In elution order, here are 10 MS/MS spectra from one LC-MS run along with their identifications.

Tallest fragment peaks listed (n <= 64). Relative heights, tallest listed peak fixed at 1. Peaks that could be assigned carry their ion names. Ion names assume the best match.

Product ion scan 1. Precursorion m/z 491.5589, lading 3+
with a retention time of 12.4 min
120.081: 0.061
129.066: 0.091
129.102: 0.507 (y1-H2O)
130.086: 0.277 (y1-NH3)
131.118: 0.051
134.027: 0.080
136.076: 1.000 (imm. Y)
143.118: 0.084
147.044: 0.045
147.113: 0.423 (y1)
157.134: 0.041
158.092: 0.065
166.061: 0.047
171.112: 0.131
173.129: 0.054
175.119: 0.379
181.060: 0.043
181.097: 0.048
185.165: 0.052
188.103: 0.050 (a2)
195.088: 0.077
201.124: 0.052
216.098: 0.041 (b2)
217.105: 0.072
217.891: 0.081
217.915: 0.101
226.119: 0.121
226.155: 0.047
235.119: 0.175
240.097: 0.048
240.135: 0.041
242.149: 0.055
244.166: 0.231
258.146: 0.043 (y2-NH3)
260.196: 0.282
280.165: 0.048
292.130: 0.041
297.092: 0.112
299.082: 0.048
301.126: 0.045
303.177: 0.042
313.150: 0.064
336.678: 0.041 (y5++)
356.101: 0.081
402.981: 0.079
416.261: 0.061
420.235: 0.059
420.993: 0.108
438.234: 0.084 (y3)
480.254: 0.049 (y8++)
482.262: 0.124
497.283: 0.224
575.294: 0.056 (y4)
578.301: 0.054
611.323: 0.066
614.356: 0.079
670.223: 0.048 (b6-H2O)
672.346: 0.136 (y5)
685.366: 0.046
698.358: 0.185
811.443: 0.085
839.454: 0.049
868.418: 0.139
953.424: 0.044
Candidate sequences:
* NTHC[+58.0055]SSLPHYQK: probable, 90%

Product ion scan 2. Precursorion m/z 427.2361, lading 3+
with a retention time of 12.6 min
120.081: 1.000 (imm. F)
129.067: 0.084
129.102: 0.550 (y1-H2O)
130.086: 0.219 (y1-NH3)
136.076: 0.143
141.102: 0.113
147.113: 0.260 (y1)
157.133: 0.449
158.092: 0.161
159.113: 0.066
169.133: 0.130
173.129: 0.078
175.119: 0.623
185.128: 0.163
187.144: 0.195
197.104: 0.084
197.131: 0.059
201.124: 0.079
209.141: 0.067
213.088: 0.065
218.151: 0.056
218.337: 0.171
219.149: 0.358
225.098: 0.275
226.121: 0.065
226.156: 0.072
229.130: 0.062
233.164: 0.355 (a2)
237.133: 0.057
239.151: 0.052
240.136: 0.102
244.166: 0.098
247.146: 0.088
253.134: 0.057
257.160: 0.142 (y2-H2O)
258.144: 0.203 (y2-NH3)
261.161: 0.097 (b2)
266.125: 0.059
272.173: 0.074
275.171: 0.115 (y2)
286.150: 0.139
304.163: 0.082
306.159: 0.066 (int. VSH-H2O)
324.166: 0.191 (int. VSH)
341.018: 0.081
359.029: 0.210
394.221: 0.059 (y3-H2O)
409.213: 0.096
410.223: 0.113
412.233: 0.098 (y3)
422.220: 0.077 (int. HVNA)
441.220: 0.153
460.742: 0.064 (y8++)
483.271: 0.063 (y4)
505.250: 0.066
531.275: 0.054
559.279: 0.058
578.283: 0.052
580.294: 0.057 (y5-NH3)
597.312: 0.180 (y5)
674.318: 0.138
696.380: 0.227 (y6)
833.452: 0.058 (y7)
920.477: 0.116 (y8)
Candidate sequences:
* IFVSHVNAHQK: secure, 99%
Mass error: +2.5 ppm

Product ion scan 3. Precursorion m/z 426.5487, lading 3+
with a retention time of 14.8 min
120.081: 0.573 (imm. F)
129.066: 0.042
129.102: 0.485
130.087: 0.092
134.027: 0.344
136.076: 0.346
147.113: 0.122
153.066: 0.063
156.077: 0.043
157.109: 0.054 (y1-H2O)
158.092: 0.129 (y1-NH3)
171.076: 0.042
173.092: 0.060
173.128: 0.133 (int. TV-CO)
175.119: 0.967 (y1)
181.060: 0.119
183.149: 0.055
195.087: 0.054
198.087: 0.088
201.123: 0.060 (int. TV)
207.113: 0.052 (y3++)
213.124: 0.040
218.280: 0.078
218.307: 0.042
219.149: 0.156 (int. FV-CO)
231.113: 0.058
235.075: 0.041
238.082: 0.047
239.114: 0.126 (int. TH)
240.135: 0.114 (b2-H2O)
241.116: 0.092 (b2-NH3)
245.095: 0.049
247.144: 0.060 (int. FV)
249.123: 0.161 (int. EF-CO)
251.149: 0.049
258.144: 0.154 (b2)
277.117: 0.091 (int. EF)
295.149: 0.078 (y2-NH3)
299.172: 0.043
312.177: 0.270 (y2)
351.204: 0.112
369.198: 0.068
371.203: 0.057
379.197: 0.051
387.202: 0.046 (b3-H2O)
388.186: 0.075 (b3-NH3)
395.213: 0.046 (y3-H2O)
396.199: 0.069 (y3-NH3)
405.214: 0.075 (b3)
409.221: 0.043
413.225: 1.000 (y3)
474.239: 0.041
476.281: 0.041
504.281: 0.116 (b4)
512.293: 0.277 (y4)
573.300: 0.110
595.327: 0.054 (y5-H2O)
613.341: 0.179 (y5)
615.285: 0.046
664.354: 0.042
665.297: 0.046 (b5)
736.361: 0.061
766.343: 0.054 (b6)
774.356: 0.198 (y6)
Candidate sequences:
* KEFVC[+58.0055]TVTHR: probable, 90%

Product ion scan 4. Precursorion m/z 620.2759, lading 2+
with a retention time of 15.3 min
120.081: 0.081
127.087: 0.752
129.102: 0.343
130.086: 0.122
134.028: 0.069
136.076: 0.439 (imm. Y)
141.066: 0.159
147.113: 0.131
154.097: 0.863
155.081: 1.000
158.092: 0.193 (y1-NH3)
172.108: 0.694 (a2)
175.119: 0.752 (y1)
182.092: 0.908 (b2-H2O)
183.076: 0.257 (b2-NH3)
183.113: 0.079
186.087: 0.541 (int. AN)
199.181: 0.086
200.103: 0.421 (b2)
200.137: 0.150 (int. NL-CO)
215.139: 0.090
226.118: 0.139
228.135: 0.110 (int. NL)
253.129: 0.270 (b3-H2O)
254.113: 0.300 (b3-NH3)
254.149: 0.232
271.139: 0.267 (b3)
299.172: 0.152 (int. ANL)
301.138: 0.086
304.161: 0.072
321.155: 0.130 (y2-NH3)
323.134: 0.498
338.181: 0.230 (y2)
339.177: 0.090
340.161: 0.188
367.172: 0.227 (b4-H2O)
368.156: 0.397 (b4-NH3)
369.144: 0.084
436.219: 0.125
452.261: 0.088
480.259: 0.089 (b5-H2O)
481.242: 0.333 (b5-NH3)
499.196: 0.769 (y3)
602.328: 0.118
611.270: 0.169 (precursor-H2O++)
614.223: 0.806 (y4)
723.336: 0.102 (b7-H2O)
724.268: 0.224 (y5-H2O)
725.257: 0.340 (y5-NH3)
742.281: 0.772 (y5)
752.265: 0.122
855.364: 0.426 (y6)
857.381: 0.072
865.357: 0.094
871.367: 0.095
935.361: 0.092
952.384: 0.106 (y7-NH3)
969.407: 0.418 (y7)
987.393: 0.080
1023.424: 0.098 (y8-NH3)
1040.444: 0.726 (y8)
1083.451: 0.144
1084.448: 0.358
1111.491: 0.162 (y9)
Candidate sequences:
* QAANLQDC[+58.0055]YR: probable, 90%

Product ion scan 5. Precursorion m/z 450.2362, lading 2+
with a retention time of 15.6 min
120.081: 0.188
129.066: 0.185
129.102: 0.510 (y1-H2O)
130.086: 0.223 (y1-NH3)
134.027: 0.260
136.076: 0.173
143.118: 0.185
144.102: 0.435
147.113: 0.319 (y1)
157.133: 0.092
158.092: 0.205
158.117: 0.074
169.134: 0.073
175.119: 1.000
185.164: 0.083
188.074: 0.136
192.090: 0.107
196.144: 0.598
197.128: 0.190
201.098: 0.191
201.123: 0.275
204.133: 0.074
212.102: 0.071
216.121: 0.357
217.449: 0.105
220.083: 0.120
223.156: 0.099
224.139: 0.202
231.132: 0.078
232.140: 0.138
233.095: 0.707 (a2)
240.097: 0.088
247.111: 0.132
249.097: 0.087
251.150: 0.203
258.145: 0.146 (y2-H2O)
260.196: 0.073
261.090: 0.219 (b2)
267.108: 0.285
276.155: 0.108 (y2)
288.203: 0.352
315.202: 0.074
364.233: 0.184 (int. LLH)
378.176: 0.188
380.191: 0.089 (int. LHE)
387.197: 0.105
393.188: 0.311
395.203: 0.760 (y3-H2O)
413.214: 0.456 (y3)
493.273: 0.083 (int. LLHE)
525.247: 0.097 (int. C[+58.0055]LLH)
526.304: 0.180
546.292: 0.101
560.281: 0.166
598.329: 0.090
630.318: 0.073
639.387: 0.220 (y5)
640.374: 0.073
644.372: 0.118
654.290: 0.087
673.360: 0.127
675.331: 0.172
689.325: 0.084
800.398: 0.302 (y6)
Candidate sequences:
* VC[+58.0055]LLHEK: probable, 90%

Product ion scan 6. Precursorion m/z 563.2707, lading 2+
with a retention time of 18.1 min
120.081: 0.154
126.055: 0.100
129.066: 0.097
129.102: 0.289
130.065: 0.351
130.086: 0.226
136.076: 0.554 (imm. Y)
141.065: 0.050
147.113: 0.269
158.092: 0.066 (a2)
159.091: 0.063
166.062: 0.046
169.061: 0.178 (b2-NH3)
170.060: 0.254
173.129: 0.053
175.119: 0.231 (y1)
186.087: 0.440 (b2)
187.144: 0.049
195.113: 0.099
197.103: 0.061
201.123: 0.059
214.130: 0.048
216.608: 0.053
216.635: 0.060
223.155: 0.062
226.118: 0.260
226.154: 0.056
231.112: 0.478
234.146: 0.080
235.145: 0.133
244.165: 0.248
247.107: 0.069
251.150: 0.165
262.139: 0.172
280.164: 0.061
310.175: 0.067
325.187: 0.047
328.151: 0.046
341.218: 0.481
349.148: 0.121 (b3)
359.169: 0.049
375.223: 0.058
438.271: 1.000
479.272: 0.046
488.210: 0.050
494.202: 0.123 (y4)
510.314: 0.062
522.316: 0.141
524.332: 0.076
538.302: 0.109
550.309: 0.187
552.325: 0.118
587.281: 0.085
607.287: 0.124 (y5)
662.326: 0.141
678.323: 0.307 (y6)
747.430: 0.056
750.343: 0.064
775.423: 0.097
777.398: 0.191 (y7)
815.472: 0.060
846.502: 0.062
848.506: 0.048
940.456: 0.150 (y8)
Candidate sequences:
* GQYVALAC[+58.0055]SR: probable, 90%

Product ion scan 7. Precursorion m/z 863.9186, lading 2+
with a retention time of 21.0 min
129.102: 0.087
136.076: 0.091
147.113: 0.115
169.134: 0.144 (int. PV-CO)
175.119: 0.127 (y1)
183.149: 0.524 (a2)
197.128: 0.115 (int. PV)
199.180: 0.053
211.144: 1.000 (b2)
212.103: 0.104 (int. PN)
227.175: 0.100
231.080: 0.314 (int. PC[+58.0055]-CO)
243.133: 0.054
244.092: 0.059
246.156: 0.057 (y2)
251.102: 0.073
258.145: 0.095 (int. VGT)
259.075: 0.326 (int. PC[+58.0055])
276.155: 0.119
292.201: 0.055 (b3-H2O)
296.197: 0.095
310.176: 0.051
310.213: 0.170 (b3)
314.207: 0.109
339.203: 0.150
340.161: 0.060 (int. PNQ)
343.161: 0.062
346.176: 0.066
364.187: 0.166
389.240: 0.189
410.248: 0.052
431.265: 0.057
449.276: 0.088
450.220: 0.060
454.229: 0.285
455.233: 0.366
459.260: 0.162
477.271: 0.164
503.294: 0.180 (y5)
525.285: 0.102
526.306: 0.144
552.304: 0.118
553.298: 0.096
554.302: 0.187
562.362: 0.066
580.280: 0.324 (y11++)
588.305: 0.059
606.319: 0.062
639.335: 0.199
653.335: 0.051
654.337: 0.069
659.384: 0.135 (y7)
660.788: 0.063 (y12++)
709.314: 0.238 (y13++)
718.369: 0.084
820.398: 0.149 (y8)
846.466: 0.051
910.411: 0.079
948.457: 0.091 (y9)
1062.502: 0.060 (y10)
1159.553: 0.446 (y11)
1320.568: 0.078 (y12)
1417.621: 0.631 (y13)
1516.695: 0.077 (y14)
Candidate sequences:
* LPVPC[+58.0055]PNQC[+58.0055]GVGTVAR: probable, 90%

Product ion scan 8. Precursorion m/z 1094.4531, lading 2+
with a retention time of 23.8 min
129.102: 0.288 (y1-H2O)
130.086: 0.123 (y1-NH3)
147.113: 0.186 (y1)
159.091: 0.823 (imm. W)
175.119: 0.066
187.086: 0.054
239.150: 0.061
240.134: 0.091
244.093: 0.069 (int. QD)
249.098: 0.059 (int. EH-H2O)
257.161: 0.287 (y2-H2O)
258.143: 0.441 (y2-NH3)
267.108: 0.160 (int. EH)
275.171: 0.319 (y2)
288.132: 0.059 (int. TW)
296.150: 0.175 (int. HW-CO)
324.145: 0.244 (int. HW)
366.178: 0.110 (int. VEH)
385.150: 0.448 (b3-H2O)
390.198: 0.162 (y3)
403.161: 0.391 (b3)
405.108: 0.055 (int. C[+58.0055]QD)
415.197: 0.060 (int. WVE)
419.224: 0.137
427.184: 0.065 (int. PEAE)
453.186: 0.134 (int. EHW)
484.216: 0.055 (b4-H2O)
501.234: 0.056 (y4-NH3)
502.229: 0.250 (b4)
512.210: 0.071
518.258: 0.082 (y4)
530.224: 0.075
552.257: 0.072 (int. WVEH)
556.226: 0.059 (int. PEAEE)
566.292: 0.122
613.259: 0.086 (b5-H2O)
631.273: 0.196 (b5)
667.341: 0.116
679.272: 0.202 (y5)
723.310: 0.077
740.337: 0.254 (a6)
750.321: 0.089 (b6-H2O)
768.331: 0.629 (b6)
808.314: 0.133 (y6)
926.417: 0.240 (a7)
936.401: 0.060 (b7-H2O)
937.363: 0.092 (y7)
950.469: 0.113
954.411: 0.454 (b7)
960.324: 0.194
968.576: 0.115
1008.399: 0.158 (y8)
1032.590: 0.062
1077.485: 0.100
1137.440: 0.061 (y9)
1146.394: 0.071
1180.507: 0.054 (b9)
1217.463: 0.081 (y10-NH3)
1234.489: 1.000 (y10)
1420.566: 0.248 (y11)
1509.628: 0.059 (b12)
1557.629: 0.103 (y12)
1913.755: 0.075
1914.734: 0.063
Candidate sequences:
* DTWVEHWPEAEEC[+58.0055]QDQK: probable, 90%

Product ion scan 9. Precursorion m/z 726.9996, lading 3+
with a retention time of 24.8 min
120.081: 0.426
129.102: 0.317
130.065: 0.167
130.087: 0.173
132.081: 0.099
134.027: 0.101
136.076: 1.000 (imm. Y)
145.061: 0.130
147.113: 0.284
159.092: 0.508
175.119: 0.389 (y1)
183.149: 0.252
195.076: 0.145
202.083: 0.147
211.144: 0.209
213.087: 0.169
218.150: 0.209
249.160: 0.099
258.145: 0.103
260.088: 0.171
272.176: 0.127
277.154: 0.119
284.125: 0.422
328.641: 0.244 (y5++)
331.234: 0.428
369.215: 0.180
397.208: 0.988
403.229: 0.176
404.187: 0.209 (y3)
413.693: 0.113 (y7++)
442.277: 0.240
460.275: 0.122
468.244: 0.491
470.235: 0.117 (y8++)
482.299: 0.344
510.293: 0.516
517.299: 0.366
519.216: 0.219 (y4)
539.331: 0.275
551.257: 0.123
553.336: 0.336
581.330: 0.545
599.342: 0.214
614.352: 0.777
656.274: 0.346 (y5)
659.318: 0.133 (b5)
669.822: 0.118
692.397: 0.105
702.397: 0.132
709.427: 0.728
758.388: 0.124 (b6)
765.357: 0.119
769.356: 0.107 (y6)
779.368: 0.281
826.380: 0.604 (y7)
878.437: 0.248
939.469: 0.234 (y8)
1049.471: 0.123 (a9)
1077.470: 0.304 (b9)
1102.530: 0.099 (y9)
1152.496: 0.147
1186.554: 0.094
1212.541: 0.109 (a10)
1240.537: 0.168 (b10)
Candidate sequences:
* LRVC[+58.0055]EVC[+58.0055]SAYLGLHDNDR: probable, 90%

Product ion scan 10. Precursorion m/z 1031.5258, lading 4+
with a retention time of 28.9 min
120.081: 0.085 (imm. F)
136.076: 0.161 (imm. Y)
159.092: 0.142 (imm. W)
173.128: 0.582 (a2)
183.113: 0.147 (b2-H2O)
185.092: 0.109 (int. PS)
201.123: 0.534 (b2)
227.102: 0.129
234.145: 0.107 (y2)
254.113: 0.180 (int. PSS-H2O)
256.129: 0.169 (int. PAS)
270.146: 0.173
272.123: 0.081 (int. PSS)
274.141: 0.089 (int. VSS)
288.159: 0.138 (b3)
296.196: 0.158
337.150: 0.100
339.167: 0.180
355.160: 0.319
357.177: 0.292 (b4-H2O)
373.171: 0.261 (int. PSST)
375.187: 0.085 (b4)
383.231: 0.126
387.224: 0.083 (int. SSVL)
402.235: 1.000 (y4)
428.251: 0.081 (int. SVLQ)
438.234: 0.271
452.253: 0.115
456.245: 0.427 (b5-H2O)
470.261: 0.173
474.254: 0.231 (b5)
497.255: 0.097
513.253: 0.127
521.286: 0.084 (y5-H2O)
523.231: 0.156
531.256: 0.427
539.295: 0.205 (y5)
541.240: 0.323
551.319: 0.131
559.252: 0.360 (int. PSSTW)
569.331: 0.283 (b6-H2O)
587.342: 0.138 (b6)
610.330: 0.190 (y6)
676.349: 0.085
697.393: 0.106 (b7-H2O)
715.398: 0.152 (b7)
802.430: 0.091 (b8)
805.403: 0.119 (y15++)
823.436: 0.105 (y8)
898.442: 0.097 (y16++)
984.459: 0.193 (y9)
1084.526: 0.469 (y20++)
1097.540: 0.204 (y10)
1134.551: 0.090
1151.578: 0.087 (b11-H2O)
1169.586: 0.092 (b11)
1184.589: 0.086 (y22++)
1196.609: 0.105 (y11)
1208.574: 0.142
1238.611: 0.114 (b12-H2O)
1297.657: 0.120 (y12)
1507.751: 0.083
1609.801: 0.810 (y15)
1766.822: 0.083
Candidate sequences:
* TVSSVLQSGFYSLSSLVTVPSSTWPSQTVIC[+58.0055]NVAHPASK: probable, 90%

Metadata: Sample organism: Mus musculus. Protease used: trypsin. Fragmentation: HCD; instrument: Q Exactive.